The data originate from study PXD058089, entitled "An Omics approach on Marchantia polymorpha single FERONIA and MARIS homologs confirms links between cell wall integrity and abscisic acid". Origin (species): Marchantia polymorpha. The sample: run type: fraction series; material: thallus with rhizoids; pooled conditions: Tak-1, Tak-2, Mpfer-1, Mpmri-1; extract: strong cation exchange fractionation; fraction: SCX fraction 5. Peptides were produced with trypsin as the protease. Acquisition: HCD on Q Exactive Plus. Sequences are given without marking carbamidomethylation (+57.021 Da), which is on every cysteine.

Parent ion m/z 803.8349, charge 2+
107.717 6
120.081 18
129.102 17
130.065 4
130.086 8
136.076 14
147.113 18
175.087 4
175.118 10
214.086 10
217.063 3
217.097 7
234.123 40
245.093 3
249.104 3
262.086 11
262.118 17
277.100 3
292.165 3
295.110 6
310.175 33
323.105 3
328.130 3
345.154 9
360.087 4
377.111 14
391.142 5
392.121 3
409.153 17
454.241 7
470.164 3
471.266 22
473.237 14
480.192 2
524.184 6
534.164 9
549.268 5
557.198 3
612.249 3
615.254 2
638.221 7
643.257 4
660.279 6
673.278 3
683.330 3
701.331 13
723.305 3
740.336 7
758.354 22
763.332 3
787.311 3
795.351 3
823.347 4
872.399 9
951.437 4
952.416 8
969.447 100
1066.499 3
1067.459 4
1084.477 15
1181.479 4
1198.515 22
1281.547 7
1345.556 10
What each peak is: y1 = 147.113, y2 = 310.175, y3 = 473.237, y5 = 701.331, y6 = 758.354, y7 = 872.399, y8 = 969.447, y9 = 1084.477, y10 = 1198.515, y11 = 1345.556, y11²⁺ = 673.278, b2 = 262.118, b3 = 409.153, b5 = 638.221, y1-H2O = 129.102, y1-NH3 = 130.086, y2-H2O = 292.165, y8-NH3 = 952.416, y9-NH3 = 1067.459, y10-NH3 = 1181.479, y11-CH4SO = 1281.547, b2-NH3 = 245.093, b3-CH4SO = 345.154, b3-H2O = 391.142, a2 = 234.123, int(M(ox)N) = 262.086, int(FM(ox)) = 295.110, int(M(ox)ND) = 377.111, int(PNGPMY) = 660.279, immonium F = 120.081, immonium Y = 136.076
Sequences that fit: {"NFM(ox)NDPNGPMYYK": 0.99}
PTMs: oxidation on M3 | Formula: C71H99N17O22S2 | Monoisotopic mass: 1605.6592 Da | Share of listed intensity explained: 75% | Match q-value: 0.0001 | Protein match: Uncharacterized protein (AXG93_4343s1510, A0A176VVR0) | Species: Marchantia polymorpha | Observed mass: 1605.655 Da | Order not shown by the fragments: N1-F2, P9-M10